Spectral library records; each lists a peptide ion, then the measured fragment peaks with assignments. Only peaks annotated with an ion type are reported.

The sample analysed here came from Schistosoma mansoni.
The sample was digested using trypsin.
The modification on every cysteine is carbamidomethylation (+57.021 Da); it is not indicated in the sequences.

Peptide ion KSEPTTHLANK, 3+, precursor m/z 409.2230
<peaks>
86.097, 16 (immonium L/I)
101.108, 4 (a1)
102.055, 5 (immonium E)
110.072, 63 (immonium H)
129.102, 100 (y1-H2O)
130.087, 27 (y1-NH3)
147.113, 20 (y1)
189.087, 38 (int SE-CO)
199.108, 11 (b2-NH3)
217.082, 11 (int SE)
223.156, 4 (int HL-CO)
244.130, 4 (y2-NH3)
251.151, 6 (int HL)
261.156, 13 (y2)
322.188, 4 (int HLA)
328.151, 5 (b3-NH3)
332.194, 16 (y3)
352.199, 10 (int THL)
423.236, 3 (int THLA)
437.214, 6 (int PTTH)
445.277, 22 (y4)
550.300, 14 (int PTTHL)
582.339, 28 (y5)
621.336, 6 (int PTTHLA)
626.316, 5 (b6-H2O)
644.328, 6 (b6)
683.386, 16 (y6)
781.385, 9 (b7)
784.434, 22 (y7)
881.485, 56 (y8)
</peaks>
Conf.: confident